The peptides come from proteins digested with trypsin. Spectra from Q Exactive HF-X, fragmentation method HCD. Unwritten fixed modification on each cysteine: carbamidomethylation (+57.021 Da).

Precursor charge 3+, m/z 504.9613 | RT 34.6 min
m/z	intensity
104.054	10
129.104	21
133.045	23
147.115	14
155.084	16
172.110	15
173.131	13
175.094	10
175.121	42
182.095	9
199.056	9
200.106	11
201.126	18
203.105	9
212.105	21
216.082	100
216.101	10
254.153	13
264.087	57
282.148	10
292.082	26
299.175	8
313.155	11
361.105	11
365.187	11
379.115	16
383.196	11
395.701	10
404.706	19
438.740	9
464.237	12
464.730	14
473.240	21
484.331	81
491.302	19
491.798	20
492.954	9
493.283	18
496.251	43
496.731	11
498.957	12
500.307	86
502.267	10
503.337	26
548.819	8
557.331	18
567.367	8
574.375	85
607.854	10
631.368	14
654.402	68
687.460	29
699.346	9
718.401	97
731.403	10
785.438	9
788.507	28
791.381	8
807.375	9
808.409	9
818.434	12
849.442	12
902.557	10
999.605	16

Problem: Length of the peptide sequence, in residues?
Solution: Its length is 14 residues.

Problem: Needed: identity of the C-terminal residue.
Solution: Arginine, written R.

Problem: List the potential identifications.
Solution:
- QAVTNPNTIASIKR (prob. 0.99)

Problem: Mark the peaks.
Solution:
172.110 → a(2)
175.121 → y(1)
182.095 → b(2)-18
200.106 → b(2)
282.148 → b(3)-17
299.175 → b(3)
313.155 → internal-TNP
383.196 → b(4)-17
491.302 → y(9)-18^2
491.798 → y(9)-17^2
498.957 → parent-18^3
500.307 → y(9)^2
503.337 → y(4)
548.819 → y(10)-17^2
557.331 → y(10)^2
574.375 → y(5)
607.854 → y(11)^2
687.460 → y(6)
788.507 → y(7)
808.409 → b(8)-18
902.557 → y(8)
999.605 → y(9)
Apparently also in the isolation window: CMSM[Oxidation]PLVR (2+, m/z 505.24): b(2) 292.082, b(3) 379.115, y(4) 484.331, y(5) 631.368, y(6) 718.401, y(7) 849.442